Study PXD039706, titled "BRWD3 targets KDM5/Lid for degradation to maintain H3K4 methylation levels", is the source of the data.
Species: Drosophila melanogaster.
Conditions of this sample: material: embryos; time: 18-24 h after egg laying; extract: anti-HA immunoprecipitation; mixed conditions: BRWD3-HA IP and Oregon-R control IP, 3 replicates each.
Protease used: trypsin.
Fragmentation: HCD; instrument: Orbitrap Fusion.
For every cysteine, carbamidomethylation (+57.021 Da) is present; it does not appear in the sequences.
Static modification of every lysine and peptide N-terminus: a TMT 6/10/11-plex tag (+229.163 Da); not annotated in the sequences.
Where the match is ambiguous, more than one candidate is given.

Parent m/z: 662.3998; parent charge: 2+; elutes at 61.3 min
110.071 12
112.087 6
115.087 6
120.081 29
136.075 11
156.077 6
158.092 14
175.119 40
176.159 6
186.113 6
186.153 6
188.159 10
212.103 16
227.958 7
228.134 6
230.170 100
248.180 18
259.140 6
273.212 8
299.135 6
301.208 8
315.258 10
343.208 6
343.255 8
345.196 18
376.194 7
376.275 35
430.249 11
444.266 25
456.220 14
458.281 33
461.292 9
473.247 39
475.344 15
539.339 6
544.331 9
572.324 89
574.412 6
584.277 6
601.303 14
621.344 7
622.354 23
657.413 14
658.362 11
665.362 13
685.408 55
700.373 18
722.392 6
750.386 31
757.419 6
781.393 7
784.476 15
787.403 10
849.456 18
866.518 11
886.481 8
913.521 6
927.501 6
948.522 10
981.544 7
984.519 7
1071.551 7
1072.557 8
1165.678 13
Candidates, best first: {"LDYEVVK": "firm"}
Bonds covered: 6 of 6
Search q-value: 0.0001
Protein match: Cadherin-87A (Cad87A, Q9VGG5)
Species: Drosophila melanogaster
Measured neutral mass: 1322.785 Da
Peaks accounted for: tag ion (230.170), y1 (376.275), b2 (458.281), b4 (750.386), b5 (849.456), y2 (475.344), y5 (866.518), immonium Y (136.075), b6 (948.522), a1 (315.258), b1 (343.255), y6 (981.544), b3 (621.344), y3 (574.412), a4 (722.392)